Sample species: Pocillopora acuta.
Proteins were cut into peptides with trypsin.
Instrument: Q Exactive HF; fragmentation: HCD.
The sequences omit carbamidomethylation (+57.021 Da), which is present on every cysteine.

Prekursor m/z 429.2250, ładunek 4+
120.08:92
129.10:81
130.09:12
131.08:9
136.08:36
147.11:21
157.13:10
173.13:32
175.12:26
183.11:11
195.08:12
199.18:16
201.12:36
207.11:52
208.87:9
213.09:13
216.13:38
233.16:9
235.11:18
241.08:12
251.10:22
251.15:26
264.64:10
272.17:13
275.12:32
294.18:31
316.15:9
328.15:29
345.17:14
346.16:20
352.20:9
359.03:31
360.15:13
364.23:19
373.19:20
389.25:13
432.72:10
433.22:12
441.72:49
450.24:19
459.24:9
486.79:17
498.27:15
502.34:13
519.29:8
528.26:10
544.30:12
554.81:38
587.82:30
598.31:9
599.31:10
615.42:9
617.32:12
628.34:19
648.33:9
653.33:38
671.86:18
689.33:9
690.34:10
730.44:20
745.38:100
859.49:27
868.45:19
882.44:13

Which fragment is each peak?
745.38 -> y6; 120.08 -> imm. F; 441.72 -> y7++; 554.81 -> y9++; 175.12 -> y1; 373.19 -> y6++; 364.23 -> int LLH; 628.34 -> y10++; 671.86 -> y11++; 498.27 -> y8++; 882.44 -> y7; 241.08 -> b2-H2O; 432.72 -> y7-H2O++; 648.33 -> y5; 519.29 -> y4

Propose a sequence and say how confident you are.
EELSFLLHPEESKR [0.99]
Looks chimeric with: LSDLEDLINKK, charge 3, m/z 429.91; its peaks: 147.11 -> y1; 201.12 -> b2; 316.15 -> b3; 389.25 -> y3; 502.34 -> y4; 615.42 -> y5; 730.44 -> y6; 859.49 -> y7